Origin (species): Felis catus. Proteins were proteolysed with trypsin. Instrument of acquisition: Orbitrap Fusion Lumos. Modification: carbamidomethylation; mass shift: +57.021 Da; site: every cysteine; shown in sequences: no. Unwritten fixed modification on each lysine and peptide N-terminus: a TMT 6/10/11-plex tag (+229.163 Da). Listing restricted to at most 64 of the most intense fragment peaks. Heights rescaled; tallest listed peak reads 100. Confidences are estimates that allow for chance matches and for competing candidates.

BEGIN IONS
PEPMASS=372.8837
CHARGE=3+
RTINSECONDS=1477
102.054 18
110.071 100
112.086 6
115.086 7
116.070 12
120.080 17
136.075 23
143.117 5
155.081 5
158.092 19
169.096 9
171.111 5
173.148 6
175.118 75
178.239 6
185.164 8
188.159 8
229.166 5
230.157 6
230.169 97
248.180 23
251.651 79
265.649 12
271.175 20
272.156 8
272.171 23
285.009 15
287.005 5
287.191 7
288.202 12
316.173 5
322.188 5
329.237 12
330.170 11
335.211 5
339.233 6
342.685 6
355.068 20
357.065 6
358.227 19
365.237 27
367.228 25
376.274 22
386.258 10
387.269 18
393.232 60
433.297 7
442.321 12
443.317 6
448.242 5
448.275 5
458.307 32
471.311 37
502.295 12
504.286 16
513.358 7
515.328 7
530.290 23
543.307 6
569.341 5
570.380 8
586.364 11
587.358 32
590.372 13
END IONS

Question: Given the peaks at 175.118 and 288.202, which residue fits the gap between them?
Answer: Gap 113.084: leucine or isoleucine (L/I), residue mass 113.084.

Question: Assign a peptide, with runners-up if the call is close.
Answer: YHEAVLR (confidence 99%)

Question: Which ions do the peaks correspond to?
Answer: 102.054 imm(E); 110.071 imm(H); 112.086 imm(R-NH3); 136.075 imm(Y); 143.117 internal AV-CO; 158.092 y1-NH3; 171.111 internal AV; 175.118 y1; 230.169 tag ion; 265.649 b2++; 271.175 y2-NH3; 288.202 y2; 330.170 b3++; 365.237 a1; 387.269 y3; 393.232 b1; 458.307 y4; 502.295 a2; 530.290 b2; 569.341 y5-H2O

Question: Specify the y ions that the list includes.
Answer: y1, y2, y3 and y4.

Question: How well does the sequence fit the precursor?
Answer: theoretical_mz=372.8836; error=+0.2 ppm.

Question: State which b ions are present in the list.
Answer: b1, b2 and b3.

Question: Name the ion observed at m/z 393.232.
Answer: mz=393.232; ion=b1; description=the first residue (Y), charge 1+